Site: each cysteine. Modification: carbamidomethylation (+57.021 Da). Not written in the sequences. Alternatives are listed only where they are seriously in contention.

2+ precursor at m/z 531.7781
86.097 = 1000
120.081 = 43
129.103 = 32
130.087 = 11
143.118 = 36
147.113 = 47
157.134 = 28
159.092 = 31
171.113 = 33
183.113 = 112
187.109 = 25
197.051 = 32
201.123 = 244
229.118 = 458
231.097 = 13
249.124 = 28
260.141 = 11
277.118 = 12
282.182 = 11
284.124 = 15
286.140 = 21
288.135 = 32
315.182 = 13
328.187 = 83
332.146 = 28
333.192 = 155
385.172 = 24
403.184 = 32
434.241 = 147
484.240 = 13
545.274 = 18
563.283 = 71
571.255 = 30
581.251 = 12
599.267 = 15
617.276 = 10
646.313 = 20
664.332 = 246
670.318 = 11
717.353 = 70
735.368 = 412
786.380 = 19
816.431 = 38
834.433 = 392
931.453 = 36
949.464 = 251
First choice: IDVATETWK, secure, 99%
PTMs: none
Theoretical neutral mass: 1061.5393 Da
Error: +2.2 ppm
Share of listed intensity explained: 90%
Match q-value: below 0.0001
Protein match: Uncharacterized protein (SMACR_12071, A0A8S8ZY69)
Position in protein: 1211-1219
Taxon: Sordaria macrospora
Measured neutral mass: 1061.542 Da
Order not shown by the fragments: none
Annotated peaks: 86.097 [immonium L/I] | 129.103 [y1-H2O] | 130.087 [y1-NH3] | 143.118 [internal VA-CO] | 147.113 [y1] | 159.092 [immonium W] | 171.113 [internal VA] | 201.123 [a2] | 229.118 [b2] | 231.097 [internal TE] | 260.141 [internal TW-CO] | 286.140 [internal DVA] | 288.135 [internal TW] | 315.182 [y2-H2O] | 328.187 [b3] | 332.146 [internal TET] | 333.192 [y2] | 403.184 [internal ATET] | 434.241 [y3] | 545.274 [y4-H2O] | 563.283 [y4] | 664.332 [y5] | 717.353 [y6-H2O] | 735.368 [y6] | 816.431 [y7-H2O] | 834.433 [y7] | 931.453 [y8-H2O] | 949.464 [y8]

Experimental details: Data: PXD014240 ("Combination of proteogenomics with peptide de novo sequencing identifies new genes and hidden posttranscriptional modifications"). Sample from Sordaria macrospora. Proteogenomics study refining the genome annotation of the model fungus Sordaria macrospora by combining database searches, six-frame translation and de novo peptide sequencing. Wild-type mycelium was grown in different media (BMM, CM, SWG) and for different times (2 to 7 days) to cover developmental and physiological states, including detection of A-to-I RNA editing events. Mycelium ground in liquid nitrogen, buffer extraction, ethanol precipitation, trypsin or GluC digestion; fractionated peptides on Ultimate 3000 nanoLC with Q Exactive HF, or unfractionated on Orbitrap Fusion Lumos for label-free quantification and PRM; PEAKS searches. Conditions of this sample: strain: R19027 (wild type); genotype: wild type; genome: PRJNA391581; material: mycelium; time: 7 days; medium: BMM liquid medium; method: trypsin digestion, pH 8. Digestion protease: trypsin.